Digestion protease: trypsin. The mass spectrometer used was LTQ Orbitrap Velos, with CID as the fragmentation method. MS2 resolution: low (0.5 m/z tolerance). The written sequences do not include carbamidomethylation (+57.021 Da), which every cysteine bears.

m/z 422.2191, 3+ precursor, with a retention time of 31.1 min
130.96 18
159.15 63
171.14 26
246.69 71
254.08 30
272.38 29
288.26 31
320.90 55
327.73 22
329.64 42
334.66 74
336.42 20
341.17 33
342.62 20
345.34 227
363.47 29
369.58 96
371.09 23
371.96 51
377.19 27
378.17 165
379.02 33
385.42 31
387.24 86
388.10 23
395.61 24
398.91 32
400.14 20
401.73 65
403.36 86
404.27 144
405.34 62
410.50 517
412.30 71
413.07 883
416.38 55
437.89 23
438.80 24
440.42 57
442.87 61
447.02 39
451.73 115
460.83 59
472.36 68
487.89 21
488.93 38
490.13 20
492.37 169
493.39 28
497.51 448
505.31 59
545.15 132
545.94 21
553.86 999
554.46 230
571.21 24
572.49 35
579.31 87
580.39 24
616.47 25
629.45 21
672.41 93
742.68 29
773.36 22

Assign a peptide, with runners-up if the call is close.
GTINHYSFGIR
Reliability: 99%
Also possible: none

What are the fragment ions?
553.86,y(9) 2+
497.51,y(8) 2+
345.34,y(3)
492.37,y(4)
378.17,b(7)-H2O 2+
451.73,b(8)-H2O 2+
579.31,y(5)
387.24,b(7) 2+
403.36,y(10) 3+
159.15,b(2)
440.42,y(7) 2+
288.26,y(2)
493.39,y(4) M+1
580.39,y(5) M+1
773.36,b(7)